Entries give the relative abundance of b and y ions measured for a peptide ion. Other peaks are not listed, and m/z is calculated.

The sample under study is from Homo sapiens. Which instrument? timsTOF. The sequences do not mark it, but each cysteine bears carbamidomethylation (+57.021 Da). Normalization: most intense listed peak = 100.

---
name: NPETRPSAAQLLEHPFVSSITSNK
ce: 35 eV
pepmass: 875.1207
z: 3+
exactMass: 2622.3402
masses: [598.294, 608.820, 649.352, 673.341, 736.384, 772.894, 782.379, 885.973, 944.489, 1031.521, 1052.512, 1079.573, 1138.587, 1239.125, 1407.723, 1544.782]
heights: [50, 85, 100, 67, 55, 45, 54, 60, 95, 95, 38, 47, 65, 43, 29, 22]
ion: ["b5", "y11(2+)", "y6", "y12(2+)", "y7", "b14(2+)", "b7", "y16(2+)", "b17(2+)", "b19(2+)", "b10", "y10", "b21(2+)", "b23(2+)", "b13", "b14"]

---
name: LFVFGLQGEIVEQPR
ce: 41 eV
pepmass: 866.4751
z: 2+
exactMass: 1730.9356
masses: [261.160, 272.172, 400.230, 529.273, 564.318, 628.341, 677.402, 741.425, 805.461, 862.482, 870.468, 927.489, 991.525, 1055.548, 1104.609, 1225.654, 1372.722, 1471.790]
heights: [37, 47, 32, 100, 28, 24, 48, 19, 35, 26, 32, 56, 40, 16, 31, 32, 25, 23]
ion: ["b2", "y2", "y3", "y4", "b5", "y5", "b6", "y6", "b7", "b8", "y7", "y8", "b9", "y9", "b10", "y11", "y12", "y13"]

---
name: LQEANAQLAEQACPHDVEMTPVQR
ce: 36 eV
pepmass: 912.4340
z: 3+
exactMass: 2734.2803
masses: [242.150, 442.230, 499.299, 627.310, 755.368, 860.429, 898.906, 934.425, 938.436, 939.489, 959.498, 990.967, 1054.996, 1074.525, 1090.515, 1147.536, 1183.055, 1247.576, 1267.628]
heights: [35, 54, 64, 50, 37, 50, 75, 42, 56, 32, 22, 22, 51, 30, 36, 53, 50, 100, 38]
ion: ["b2", "b4", "y4", "b6", "b7", "y7", "y15(2+)", "y16(2+)", "b17(2+)", "b9", "y8", "y17(2+)", "y18(2+)", "y9", "y19(2+)", "y20(2+)", "y21(2+)", "y22(2+)", "b12"]

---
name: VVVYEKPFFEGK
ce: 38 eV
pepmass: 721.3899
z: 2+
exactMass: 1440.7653
masses: [298.213, 333.177, 461.276, 480.245, 627.314, 718.413, 724.366, 815.466, 852.461, 981.504, 1144.567, 1238.646, 1243.636]
heights: [40, 45, 55, 81, 39, 33, 100, 25, 61, 26, 47, 45, 24]
ion: ["b3", "y3", "b4", "y4", "y5", "b6", "y6", "b7", "y7", "y8", "y9", "b10", "y10"]

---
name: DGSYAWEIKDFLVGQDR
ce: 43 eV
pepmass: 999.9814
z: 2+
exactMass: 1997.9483
masses: [260.088, 418.204, 423.151, 475.226, 494.188, 574.294, 680.267, 687.378, 809.310, 834.447, 922.394, 949.474, 1050.489, 1077.569, 1190.653, 1312.584, 1319.695, 1425.668]
heights: [16, 41, 37, 100, 76, 35, 84, 27, 37, 56, 17, 45, 28, 79, 27, 34, 38, 28]
ion: ["b3", "y3", "b4", "y4", "b5", "y5", "b6", "y6", "b7", "y7", "b8", "y8", "b9", "y9", "y10", "b11", "y11", "b12"]

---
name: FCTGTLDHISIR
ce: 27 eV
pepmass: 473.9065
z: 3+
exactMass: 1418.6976
masses: [288.203, 308.106, 313.193, 375.235, 409.154, 477.772, 488.319, 506.283, 556.807, 625.378, 636.822, 740.405, 853.489, 932.393, 954.537, 1011.558, 1112.606]
heights: [100, 79, 49, 64, 66, 62, 49, 37, 85, 19, 76, 31, 40, 53, 38, 37, 29]
ion: ["y2", "b2", "y5(2+)", "y3", "b3", "y8(2+)", "y4", "y9(2+)", "y10(2+)", "y5", "y11(2+)", "y6", "y7", "b8", "y8", "y9", "y10"]

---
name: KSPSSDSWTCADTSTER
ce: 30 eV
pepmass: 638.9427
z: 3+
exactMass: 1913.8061
masses: [304.162, 400.219, 405.209, 438.198, 470.195, 488.722, 492.241, 520.719, 568.737, 593.289, 602.278, 604.256, 613.759, 661.770, 689.310, 708.316, 758.304, 779.353, 850.347, 875.389, 939.384, 976.437, 1040.431, 1136.468, 1207.505]
heights: [57, 65, 43, 47, 73, 46, 38, 22, 54, 87, 31, 76, 26, 47, 83, 100, 43, 36, 66, 72, 88, 61, 65, 27, 21]
ion: ["y2", "b4", "y3", "b8(2+)", "y8(2+)", "b9(2+)", "y4", "y9(2+)", "b10(2+)", "y5", "b6", "b11(2+)", "y10(2+)", "b12(2+)", "b7", "y6", "y13(2+)", "y7", "y15(2+)", "b8", "y8", "b9", "y9", "b10", "b11"]

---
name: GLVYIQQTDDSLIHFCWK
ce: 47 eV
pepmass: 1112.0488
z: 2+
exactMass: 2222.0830
masses: [433.245, 493.223, 546.329, 674.387, 777.350, 802.446, 890.434, 1018.520, 1090.550, 1133.547, 1205.577, 1220.579, 1320.604, 1421.652, 1446.747]
heights: [82, 100, 84, 27, 38, 48, 55, 56, 42, 55, 34, 70, 48, 38, 53]
ion: ["b4", "y3", "b5", "b6", "y5", "b7", "y6", "b9", "y8", "b10", "y9", "b11", "y10", "y11", "b13"]

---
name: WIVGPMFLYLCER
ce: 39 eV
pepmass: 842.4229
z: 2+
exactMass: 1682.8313
masses: [300.171, 304.162, 399.239, 456.261, 464.192, 553.313, 577.276, 684.354, 740.340, 831.422, 853.424, 944.506, 1000.492, 1107.570, 1131.533, 1220.654, 1228.585, 1285.607, 1384.675, 1497.759, 1509.727]
heights: [100, 11, 50, 38, 25, 5, 35, 10, 41, 15, 31, 6, 23, 6, 11, 11, 22, 20, 19, 4, 4]
ion: ["b2", "y2", "b3", "b4", "y3", "b5", "y4", "b6", "y5", "b7", "y6", "b8", "y7", "b9", "y8", "b10", "y9", "y10", "y11", "y12", "b12"]